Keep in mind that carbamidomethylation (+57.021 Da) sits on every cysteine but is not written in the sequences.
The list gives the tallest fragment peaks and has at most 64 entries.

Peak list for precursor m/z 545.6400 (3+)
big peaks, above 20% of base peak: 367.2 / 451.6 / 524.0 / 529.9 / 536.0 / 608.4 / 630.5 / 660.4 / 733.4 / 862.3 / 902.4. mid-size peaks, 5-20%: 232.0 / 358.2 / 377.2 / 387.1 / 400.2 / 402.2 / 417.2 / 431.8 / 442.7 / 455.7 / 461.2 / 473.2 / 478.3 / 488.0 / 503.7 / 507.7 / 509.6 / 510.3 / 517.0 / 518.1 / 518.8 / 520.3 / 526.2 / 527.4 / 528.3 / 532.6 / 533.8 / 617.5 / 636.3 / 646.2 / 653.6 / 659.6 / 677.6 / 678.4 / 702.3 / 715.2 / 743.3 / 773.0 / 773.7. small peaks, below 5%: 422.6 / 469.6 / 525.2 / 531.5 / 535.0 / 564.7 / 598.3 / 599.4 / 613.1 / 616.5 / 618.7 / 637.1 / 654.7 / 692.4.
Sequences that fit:
  KFTPSVIEPSFGIGR (0.99)
Mods: none | Calculated mass: 1633.8828 Da | Intensity explained: 50% | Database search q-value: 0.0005 | Order not fixed by the main ion series: K1-T3, P4-V6, S10-F11, G12-I13, G14-R15
Ion assignments: 232.0 [y2]; 367.2 [y7²⁺]; 377.2 [b3]; 387.1 [b7²⁺]; 402.2 [y4]; 431.8 [y8²⁺]; 442.7 [b8-H2O²⁺]; 451.6 [b8²⁺]; 608.4 [b11-H2O²⁺]; 617.5 [b11²⁺]; 636.3 [y6]; 637.1 [y6 iso1]; 660.4 [b6]; 702.3 [b13²⁺]; 733.4 [y7]; 862.3 [y8]; 902.4 [b8]

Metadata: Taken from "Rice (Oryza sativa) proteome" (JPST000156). The sample was sourced from Oryza sativa. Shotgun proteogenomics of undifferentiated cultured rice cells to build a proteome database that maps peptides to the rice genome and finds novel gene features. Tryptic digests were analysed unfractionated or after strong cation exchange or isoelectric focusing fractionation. Recorded for this sample: material: undifferentiated cultured cells; extract: tryptic digest; fraction: IEF fraction 5. Digest: trypsin. The measurements were made on LTQ Orbitrap. Expect fragment mass errors of up to 0.5 m/z.